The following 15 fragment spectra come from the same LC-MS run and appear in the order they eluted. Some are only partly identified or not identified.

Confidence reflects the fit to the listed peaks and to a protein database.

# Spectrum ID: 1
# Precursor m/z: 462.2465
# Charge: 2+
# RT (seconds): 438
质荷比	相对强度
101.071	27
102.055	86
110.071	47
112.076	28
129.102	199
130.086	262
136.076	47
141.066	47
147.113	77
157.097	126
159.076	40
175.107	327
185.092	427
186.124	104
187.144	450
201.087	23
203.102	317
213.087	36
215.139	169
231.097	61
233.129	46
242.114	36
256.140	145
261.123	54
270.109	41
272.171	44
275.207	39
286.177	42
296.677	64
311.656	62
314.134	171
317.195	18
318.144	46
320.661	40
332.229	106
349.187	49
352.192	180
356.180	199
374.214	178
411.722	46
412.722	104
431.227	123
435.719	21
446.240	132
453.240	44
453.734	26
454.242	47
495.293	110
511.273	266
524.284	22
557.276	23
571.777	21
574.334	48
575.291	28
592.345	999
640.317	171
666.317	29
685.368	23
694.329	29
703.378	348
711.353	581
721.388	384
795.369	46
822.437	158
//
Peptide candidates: {"TTEPYGKK": "99%"}
Modified residues: none | Theoretical neutral mass: 922.4760 Da | Bond coverage: 7 of 7 | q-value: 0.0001 | Precursor neutral mass: 922.478 Da
Assignments: 102.055 is immonium E, 129.102 is y(1)-H2O+, 130.086 is y(1)-NH3+, 136.076 is immonium Y, 147.113 is y(1)+, 175.107 is a(2)+, 185.092 is b(2)-H2O+, 186.124 is int. GK, 203.102 is b(2)+, 213.087 is int. TE-H2O, 231.097 is int. TE, 233.129 is int. PY-CO, 261.123 is int. PY, 275.207 is y(2)+, 296.677 is y(5)++, 314.134 is b(3)-H2O+, 318.144 is int. PYG, 332.229 is y(3)+, 349.187 is int. YGK, 352.192 is y(6)-H2O++, 411.722 is y(7)++, 446.240 is int. PYGK, 453.240 is parent-H2O++, 453.734 is parent-NH3++, 495.293 is y(4)+, 592.345 is y(5)+, 703.378 is y(6)-H2O+, 721.388 is y(6)+, 822.437 is y(7)+

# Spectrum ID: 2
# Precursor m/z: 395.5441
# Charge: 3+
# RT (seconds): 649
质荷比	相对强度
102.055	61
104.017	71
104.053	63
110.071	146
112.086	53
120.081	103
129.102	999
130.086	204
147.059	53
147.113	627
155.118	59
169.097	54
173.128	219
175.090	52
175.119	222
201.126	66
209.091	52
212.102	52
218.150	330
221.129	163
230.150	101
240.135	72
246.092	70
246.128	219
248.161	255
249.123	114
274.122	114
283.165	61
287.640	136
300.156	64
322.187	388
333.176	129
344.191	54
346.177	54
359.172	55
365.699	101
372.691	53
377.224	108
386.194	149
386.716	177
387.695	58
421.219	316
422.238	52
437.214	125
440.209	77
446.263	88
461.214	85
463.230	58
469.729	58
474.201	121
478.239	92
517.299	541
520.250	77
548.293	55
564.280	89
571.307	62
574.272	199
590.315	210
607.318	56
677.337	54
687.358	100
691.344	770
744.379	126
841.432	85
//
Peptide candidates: {"TKNPGIHDFR": "99%"}
Modified residues: none | Theoretical neutral mass: 1183.6098 Da | Bond coverage: 8 of 9 | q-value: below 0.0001 | Precursor neutral mass: 1183.610 Da
Assignments: 110.071 is immonium H, 112.086 is immonium R-NH3, 120.081 is immonium F, 175.119 is y(1)+, 221.129 is b(4)++, 230.150 is b(2)+, 287.640 is y(4)++, 322.187 is y(2)+, 344.191 is b(3)+, 365.699 is b(7)-H2O++, 372.691 is y(6)++, 421.219 is y(7)++, 437.214 is y(3)+, 469.729 is y(8)-NH3++, 478.239 is y(8)++, 520.250 is int. PGIHD, 574.272 is y(4)+, 687.358 is y(5)+, 744.379 is y(6)+, 841.432 is y(7)+

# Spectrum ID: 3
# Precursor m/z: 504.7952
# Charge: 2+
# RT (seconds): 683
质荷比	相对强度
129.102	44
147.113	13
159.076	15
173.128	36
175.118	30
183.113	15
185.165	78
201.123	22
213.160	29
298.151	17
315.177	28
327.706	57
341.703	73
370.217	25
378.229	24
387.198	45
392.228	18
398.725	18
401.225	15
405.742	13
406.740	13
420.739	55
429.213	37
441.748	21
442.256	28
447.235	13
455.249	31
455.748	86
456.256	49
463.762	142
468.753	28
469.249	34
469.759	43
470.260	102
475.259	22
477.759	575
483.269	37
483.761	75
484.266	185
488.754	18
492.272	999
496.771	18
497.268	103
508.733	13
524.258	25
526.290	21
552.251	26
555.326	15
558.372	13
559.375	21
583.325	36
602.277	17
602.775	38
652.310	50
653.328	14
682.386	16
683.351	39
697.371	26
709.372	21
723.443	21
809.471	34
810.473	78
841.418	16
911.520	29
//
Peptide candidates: {"VTSYAALRK": "90%"}
Modified residues: none | Theoretical neutral mass: 1007.5764 Da | Bond coverage: 3 of 8 | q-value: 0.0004 | Precursor neutral mass: 1007.576 Da
Assignments: 129.102 is y(1)-H2O+, 147.113 is y(1)+, 173.128 is a(2)+, 183.113 is b(2)-H2O+, 201.123 is b(2)+, 558.372 is y(5)+

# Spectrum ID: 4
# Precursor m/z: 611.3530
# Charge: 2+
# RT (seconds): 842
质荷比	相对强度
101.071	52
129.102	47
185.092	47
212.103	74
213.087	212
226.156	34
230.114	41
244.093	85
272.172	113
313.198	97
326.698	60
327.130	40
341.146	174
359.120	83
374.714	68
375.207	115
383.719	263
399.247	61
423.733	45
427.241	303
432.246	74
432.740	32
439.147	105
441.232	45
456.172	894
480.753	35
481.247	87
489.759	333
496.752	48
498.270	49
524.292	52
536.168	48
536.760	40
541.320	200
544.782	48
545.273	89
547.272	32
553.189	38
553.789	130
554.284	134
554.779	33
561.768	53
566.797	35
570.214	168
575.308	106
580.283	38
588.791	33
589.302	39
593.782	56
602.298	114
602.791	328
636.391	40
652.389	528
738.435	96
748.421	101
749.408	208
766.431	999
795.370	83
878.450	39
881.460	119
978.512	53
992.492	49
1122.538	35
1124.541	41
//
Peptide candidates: {"KIGTTYSAKPR": "60%"}
Precursor neutral mass: 1220.691 Da
Assignments: 272.172 is y(2)+, 524.292 is b(10)++

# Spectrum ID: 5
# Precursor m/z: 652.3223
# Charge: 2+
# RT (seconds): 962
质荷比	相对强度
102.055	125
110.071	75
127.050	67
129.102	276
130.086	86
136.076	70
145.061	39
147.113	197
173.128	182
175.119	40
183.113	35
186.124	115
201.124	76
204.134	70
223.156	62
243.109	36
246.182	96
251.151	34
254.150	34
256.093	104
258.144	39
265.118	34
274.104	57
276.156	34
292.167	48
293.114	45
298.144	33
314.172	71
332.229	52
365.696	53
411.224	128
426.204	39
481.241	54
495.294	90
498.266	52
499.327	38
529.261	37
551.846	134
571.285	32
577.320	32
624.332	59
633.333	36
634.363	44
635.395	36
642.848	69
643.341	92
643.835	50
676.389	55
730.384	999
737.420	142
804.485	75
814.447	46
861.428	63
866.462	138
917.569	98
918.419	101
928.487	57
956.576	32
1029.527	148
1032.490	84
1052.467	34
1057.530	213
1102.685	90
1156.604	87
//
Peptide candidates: {"LSANGMPSASAAAR": "90%"}
Modified residues: none | Theoretical neutral mass: 1302.6350 Da | Bond coverage: 6 of 13 | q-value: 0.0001 | Precursor neutral mass: 1302.630 Da
Assignments: 173.128 is a(2)+, 175.119 is y(1)+, 183.113 is b(2)-H2O+, 201.124 is b(2)+, 243.109 is int. ANG, 254.150 is b(3)-H2O+, 365.696 is y(8)++, 633.333 is y(7)+, 730.384 is y(8)+, 861.428 is y(9)+, 1032.490 is y(11)+
Looks chimeric with: GSEYELEYKGK, 2+, precursor 651.81. Ions: 145.061 is b(2)+, 147.113 is y(1)+, 204.134 is y(2)+, 274.104 is b(3)+, 332.229 is y(3)+, 495.294 is y(4)+, 624.332 is y(5)+, 737.420 is y(6)+, 866.462 is y(7)+, 1029.527 is y(8)+

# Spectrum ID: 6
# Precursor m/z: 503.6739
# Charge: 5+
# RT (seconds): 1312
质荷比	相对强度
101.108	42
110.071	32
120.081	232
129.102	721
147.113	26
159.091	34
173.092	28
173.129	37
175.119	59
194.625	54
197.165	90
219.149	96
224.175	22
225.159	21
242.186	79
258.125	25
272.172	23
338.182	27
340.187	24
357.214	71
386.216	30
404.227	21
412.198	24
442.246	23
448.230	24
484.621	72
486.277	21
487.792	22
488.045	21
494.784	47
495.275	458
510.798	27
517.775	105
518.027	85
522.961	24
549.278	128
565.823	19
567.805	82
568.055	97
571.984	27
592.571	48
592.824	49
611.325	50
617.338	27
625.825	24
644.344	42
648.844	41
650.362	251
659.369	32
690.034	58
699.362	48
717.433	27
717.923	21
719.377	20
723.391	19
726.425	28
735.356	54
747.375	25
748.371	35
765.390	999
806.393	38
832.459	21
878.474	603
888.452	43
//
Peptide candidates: {"FVTVHVTGGRTEDEAKKAAEAVAK": "60%"}
Precursor neutral mass: 2513.333 Da
Assignments: 101.108 is immonium K, 110.071 is immonium H, 120.081 is immonium F, 129.102 is y(1)-H2O+, 147.113 is y(1)+, 219.149 is a(2)+, 611.325 is y(18)+++, 644.344 is y(19)+++, 659.369 is y(7)+, 690.034 is y(20)+++
Looks chimeric with: KIDFSQIR, 2+, precursor 503.79. Ions: 175.119 is y(1)+, 242.186 is b(2)+, 357.214 is b(3)+, 650.362 is y(5)+, 719.377 is b(6)+, 765.390 is y(6)+, 832.459 is b(7)+, 878.474 is y(7)+

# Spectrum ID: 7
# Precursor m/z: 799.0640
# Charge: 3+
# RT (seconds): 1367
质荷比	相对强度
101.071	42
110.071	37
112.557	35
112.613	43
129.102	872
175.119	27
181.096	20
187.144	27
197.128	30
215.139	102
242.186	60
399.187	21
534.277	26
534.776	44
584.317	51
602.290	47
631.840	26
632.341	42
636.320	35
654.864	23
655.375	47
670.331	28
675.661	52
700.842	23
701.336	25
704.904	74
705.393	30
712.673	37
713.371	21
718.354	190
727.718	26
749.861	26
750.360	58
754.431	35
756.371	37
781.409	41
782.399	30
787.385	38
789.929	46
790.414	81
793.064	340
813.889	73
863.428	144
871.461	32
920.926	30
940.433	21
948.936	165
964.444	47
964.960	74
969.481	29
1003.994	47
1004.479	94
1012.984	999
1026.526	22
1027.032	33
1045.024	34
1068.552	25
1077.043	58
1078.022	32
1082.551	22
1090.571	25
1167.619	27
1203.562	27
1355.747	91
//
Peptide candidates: {"EIKPSDVPEEERDYYLERK": "99%"}
Modified residues: none | Theoretical neutral mass: 2394.1703 Da | Bond coverage: 9 of 18 | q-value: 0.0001 | Precursor neutral mass: 2394.170 Da
Assignments: 129.102 is y(1)-H2O+, 197.128 is int. VP, 215.139 is a(2)+, 242.186 is int. IK, 399.187 is int. PSDV, 636.320 is y(9)++, 670.331 is b(6)+, 700.842 is y(10)++, 718.354 is y(17)+++, 756.371 is y(11)-H2O++, 793.064 is parent-H2O+++, 813.889 is y(12)++, 863.428 is y(13)++, 871.461 is y(6)+, 920.926 is y(14)++, 964.444 is y(15)++, 969.481 is y(7)-NH3+, 1003.994 is y(16)-H2O++, 1004.479 is y(16)-NH3++, 1012.984 is y(16)++, 1077.043 is y(17)++

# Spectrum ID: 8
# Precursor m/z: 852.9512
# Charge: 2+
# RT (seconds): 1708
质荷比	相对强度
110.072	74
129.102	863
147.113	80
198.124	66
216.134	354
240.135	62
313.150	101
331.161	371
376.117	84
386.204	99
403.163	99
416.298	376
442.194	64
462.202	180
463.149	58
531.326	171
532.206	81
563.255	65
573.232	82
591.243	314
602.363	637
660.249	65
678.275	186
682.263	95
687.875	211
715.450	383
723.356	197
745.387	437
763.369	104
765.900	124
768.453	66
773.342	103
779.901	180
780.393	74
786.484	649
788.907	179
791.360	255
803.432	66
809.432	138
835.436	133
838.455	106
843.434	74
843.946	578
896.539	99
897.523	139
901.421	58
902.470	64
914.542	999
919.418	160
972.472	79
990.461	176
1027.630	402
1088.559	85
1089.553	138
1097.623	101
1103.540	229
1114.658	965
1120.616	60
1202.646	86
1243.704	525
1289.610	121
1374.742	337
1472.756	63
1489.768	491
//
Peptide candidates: {"SKDMESIQAIADRIK": "99%"}
Modified residues: none | Theoretical neutral mass: 1703.8876 Da | Bond coverage: 14 of 14 | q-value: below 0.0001 | Precursor neutral mass: 1703.888 Da
Assignments: 129.102 is y(1)-H2O+, 147.113 is y(1)+, 198.124 is b(2)-H2O+, 216.134 is b(2)+, 313.150 is b(3)-H2O+, 331.161 is b(3)+, 376.117 is int. DME, 416.298 is y(3)+, 462.202 is b(4)+, 463.149 is int. DMES, 531.326 is y(4)+, 573.232 is b(5)-H2O+, 591.243 is b(5)+, 602.363 is y(5)+, 678.275 is b(6)+, 687.875 is y(12)++, 715.450 is y(6)+, 723.356 is b(13)++, 745.387 is y(13)++, 763.369 is a(7)+, 779.901 is b(14)++, 786.484 is y(7)+, 791.360 is b(7)+, 809.432 is y(14)++, 843.946 is parent-H2O++, 896.539 is y(8)-H2O+, 897.523 is y(8)-NH3+, 914.542 is y(8)+, 919.418 is b(8)+, 990.461 is b(9)+, 1027.630 is y(9)+, 1097.623 is y(10)-NH3+, 1103.540 is b(10)+, 1114.658 is y(10)+, 1243.704 is y(11)+, 1289.610 is b(12)+, 1374.742 is y(12)+, 1489.768 is y(13)+

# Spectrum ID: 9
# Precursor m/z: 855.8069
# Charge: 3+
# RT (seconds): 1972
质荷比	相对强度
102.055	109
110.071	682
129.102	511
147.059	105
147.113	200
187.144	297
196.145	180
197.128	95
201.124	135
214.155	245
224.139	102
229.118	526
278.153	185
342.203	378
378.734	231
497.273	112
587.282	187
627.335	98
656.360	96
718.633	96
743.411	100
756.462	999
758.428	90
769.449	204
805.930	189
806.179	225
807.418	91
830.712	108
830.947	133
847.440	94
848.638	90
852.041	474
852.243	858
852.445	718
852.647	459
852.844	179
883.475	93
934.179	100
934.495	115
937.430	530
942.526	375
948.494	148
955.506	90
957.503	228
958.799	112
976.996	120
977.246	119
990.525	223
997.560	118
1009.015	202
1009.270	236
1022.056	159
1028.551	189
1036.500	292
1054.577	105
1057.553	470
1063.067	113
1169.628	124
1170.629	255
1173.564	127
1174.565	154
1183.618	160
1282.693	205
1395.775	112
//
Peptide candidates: {"VEIVGEPEKTSLLLDGEPAGTAVLK": "90%"}
Modified residues: none | Theoretical neutral mass: 2564.3949 Da | Bond coverage: 10 of 24 | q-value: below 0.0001 | Precursor neutral mass: 2564.399 Da
Assignments: 102.055 is immonium E, 129.102 is y(1)-H2O+, 147.113 is y(1)+, 201.124 is a(2)+, 229.118 is b(2)+, 342.203 is b(3)+, 378.734 is y(8)++, 497.273 is int. PAGTAV, 627.335 is b(6)+, 656.360 is int. PEKTSL, 756.462 is y(8)+, 942.526 is y(10)+, 1057.553 is y(11)+, 1063.067 is y(21)++, 1170.629 is y(12)+, 1282.693 is b(12)+, 1395.775 is b(13)+

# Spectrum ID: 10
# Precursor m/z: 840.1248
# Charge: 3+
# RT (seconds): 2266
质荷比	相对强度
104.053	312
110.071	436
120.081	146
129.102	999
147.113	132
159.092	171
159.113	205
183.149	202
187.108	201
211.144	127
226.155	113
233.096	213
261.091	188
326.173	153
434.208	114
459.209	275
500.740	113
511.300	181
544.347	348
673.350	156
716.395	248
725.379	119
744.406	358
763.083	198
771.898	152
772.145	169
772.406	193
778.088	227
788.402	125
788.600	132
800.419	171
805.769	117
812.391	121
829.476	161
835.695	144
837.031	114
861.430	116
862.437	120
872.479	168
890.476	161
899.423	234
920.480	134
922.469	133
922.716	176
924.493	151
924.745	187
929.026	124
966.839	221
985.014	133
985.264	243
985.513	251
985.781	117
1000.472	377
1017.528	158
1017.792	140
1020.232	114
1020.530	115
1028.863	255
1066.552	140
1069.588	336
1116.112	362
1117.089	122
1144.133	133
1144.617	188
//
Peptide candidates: {"SVTPNYLLNLLKSRGESGEALEK": "60%"}
Precursor neutral mass: 2517.353 Da
Assignments: 129.102 is y(1)-H2O+, 147.113 is y(1)+, 159.113 is a(2)+, 187.108 is b(2)+, 744.406 is y(20)+++, 778.088 is y(21)+++, 872.479 is y(16)++, 929.026 is y(17)++, 1116.112 is y(20)++
Looks chimeric with: KTGNILVEVDPKYFRPAEVEQLLGDPTKAK, 4+, precursor 839.71. Ions: 544.347 is y(5)+, 716.395 is y(7)+, 829.476 is y(8)+, 1069.588 is b(10)+

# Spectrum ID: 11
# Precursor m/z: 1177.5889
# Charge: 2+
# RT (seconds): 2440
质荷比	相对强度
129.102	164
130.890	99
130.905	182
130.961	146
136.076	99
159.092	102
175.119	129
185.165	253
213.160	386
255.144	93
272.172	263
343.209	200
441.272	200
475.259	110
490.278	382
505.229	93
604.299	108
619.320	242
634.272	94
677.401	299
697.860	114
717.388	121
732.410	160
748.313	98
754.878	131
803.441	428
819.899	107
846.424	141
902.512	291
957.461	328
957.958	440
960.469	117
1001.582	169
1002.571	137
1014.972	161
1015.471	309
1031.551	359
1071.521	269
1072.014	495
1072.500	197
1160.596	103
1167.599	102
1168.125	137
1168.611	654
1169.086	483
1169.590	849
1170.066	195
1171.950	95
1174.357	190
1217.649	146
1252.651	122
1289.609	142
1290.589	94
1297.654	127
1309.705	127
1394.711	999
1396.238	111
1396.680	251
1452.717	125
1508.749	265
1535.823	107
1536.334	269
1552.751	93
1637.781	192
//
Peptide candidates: {"LVIDFEENPEHEVALEFAPR": "99%"}
Modified residues: none | Theoretical neutral mass: 2353.1590 Da | Bond coverage: 17 of 19 | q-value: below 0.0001 | Precursor neutral mass: 2353.163 Da
Assignments: 175.119 is y(1)+, 185.165 is a(2)+, 213.160 is b(2)+, 255.144 is y(2)-NH3+, 272.172 is y(2)+, 343.209 is y(3)+, 441.272 is b(4)+, 475.259 is int. VIDF, 490.278 is y(4)+, 505.229 is int. IDFE, 619.320 is y(5)+, 697.860 is y(12)++, 717.388 is b(6)+, 732.410 is y(6)+, 754.878 is y(13)++, 803.441 is y(7)+, 846.424 is b(7)+, 902.512 is y(8)+, 957.461 is y(16)++, 957.958 is y(16)++ 13C, 960.469 is b(8)+, 1014.972 is y(17)++, 1015.471 is y(17)++ 13C, 1031.551 is y(9)+, 1071.521 is y(18)++, 1072.014 is y(18)++ 13C, 1168.611 is y(10)+, 1169.086 is parent-NH3++, 1169.590 is parent-NH3++ 13C, 1297.654 is y(11)+, 1394.711 is y(12)+, 1508.749 is y(13)+, 1637.781 is y(14)+

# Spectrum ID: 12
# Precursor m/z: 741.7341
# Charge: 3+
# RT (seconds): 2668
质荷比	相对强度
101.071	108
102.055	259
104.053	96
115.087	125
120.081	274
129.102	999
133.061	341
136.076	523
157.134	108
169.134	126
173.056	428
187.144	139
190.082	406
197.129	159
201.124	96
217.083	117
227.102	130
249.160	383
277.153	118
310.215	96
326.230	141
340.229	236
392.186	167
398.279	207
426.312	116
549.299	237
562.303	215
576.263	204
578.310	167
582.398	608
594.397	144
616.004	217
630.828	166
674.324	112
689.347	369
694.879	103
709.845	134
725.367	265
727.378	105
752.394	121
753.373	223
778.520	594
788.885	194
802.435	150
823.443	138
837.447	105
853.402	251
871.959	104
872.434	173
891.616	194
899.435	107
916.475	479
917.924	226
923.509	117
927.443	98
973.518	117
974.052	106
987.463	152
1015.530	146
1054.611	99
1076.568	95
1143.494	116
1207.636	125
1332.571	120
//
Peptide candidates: {"ALKLGVPVISEEDFYKMIGN": "99%"}
Modified residues: none | Theoretical neutral mass: 2222.1657 Da | Bond coverage: 12 of 19 | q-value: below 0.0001 | Precursor neutral mass: 2222.180 Da
Assignments: 102.055 is immonium E, 104.053 is immonium M, 120.081 is immonium F, 133.061 is y(1)+, 136.076 is immonium Y, 157.134 is a(2)+, 173.056 is y(2)-NH3+, 190.082 is y(2)+, 310.215 is int. PVI, 340.229 is b(7)++, 398.279 is int. KLGV, 426.312 is b(4)+, 562.303 is y(5)+, 582.398 is b(6)+, 725.367 is y(6)+, 778.520 is b(8)+, 872.434 is y(7)+, 899.435 is y(16)++, 987.463 is y(8)+, 1076.568 is y(19)++, 1332.571 is y(11)+

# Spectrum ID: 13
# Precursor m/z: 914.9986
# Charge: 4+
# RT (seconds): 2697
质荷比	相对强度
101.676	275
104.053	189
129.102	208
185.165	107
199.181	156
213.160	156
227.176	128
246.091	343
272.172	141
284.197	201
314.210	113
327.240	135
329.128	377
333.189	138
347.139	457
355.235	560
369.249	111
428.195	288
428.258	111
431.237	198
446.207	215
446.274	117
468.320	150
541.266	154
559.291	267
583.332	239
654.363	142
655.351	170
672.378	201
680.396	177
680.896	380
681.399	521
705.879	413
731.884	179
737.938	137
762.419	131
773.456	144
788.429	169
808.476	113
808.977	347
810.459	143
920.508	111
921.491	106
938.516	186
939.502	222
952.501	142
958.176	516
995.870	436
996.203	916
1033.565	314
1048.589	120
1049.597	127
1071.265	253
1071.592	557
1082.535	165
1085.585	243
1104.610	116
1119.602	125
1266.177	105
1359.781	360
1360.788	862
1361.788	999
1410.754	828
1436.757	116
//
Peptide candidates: {"MNTVLIIGAGGVGHVVANKCAQLPDIFQNIHLASR": "90%"}
Modified residues: none | Theoretical neutral mass: 3655.9443 Da | Bond coverage: 16 of 34 | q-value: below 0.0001 | Precursor neutral mass: 3655.965 Da
Assignments: 104.053 is immonium M, 199.181 is int. LI-CO, 227.176 is int. LI, 246.091 is b(2)+, 314.210 is int. TVL, 329.128 is b(3)-H2O+, 333.189 is y(3)+, 347.139 is b(3)+, 428.195 is b(4)-H2O+, 428.258 is y(4)-H2O+, 446.207 is b(4)+, 446.274 is y(4)+, 559.291 is b(5)+, 583.332 is y(5)+, 654.363 is b(6)-H2O+, 655.351 is b(6)-NH3+, 672.378 is b(6)+, 705.879 is y(12)++, 762.419 is y(13)++, 810.459 is y(7)+, 920.508 is y(8)-H2O+, 921.491 is y(8)-NH3+, 938.516 is y(8)+, 958.176 is y(28)+++, 995.870 is y(29)+++, 996.203 is y(29)+++ 13C, 1033.565 is y(30)+++, 1071.265 is y(31)+++, 1071.592 is y(31)+++ 13C, 1085.585 is y(9)+, 1119.602 is y(20)++, 1266.177 is y(23)++, 1410.754 is y(12)+, 1436.757 is y(28)++
Looks chimeric with: IVAALPTIKFLLDQGAR, 2+, precursor 913.55. Ions: 213.160 is b(2)+, 284.197 is b(3)+, 355.235 is b(4)+, 431.237 is y(4)+, 468.320 is b(5)+

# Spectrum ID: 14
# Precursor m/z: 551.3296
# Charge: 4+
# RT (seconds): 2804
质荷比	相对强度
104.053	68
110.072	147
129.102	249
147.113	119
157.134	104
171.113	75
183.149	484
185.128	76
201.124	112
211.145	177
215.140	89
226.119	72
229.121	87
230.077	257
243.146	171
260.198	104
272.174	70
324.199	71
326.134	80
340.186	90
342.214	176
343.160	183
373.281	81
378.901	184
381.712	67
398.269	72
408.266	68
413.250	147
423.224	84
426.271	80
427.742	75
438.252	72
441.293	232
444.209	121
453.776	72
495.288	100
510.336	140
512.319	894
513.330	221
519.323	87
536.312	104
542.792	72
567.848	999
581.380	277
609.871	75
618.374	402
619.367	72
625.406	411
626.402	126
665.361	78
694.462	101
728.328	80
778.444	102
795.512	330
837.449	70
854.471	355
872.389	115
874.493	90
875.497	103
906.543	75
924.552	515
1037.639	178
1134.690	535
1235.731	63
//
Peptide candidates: {"NKVVAINDLTPIETIAHLLK": "99%"}
Modified residues: none | Theoretical neutral mass: 2201.2784 Da | Bond coverage: 16 of 19 | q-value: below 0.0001 | Precursor neutral mass: 2201.289 Da
Assignments: 110.072 is immonium H, 129.102 is y(1)-H2O+, 147.113 is y(1)+, 157.134 is int. AI-CO, 171.113 is int. VA, 183.149 is int. PI-CO, 185.128 is int. AI, 201.124 is int. DL-CO, 211.145 is int. PI, 215.140 is int. LT, 226.119 is b(2)-NH3+, 229.121 is int. DL, 230.077 is int. ND, 243.146 is b(2)+, 260.198 is y(2)+, 324.199 is b(3)-H2O+, 340.186 is int. PIE, 342.214 is b(3)+, 343.160 is int. IND, 373.281 is y(3)+, 378.901 is y(10)+++, 427.742 is b(8)++, 444.209 is int. NDLT, 453.776 is y(8)-H2O++, 495.288 is b(5)-NH3+, 510.336 is y(4)+, 512.319 is b(5)+, 519.323 is y(9)++, 567.848 is y(10)++, 581.380 is y(5)+, 618.374 is y(11)++, 625.406 is b(6)+, 694.462 is y(6)+, 795.512 is y(7)+, 837.449 is b(8)-NH3+, 854.471 is b(8)+, 906.543 is y(8)-H2O+, 924.552 is y(8)+, 1037.639 is y(9)+, 1134.690 is y(10)+, 1235.731 is y(11)+

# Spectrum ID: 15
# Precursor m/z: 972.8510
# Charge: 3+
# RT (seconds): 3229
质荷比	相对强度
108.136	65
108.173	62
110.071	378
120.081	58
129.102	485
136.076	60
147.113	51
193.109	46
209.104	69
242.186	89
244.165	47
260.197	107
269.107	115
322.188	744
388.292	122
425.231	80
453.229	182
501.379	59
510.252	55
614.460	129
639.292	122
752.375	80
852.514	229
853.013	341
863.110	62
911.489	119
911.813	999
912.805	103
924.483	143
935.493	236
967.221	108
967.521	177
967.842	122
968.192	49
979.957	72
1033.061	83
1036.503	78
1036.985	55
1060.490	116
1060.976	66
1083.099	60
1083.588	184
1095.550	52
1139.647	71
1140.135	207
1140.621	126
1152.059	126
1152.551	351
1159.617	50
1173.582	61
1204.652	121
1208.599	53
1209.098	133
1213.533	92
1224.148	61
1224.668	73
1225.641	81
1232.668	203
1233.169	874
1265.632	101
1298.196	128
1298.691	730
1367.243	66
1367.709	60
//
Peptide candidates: {"IAHMGELTMNDMRSITSSIVDILKLK": "90%"}
Modified residues: none | Theoretical neutral mass: 2915.5283 Da | Bond coverage: 11 of 25 | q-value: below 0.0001 | Precursor neutral mass: 2915.531 Da
Assignments: 110.071 is immonium H, 129.102 is y(1)-H2O+, 147.113 is y(1)+, 242.186 is y(2)-H2O+, 260.197 is y(2)+, 322.188 is b(3)+, 388.292 is y(3)+, 425.231 is a(4)+, 453.229 is b(4)+, 501.379 is y(4)+, 510.252 is b(5)+, 614.460 is y(5)+, 639.292 is b(6)+, 752.375 is b(7)+, 852.514 is y(15)++, 853.013 is y(15)++ 13C, 979.957 is b(18)-NH3++, 1036.503 is b(19)-NH3++, 1083.099 is y(19)++, 1139.647 is y(20)++, 1152.059 is b(21)++, 1208.599 is b(22)++, 1209.098 is b(22)++ 13C, 1213.533 is b(11)+, 1224.148 is y(22)-NH3++, 1232.668 is y(22)++, 1298.196 is y(23)++

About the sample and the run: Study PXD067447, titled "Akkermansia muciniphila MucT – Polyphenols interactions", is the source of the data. Organism of origin: Akkermansia muciniphila ATCC BAA-835. The protease used was trypsin. The instrument in this experiment was Orbitrap Exploris 480; ions were fragmented by HCD.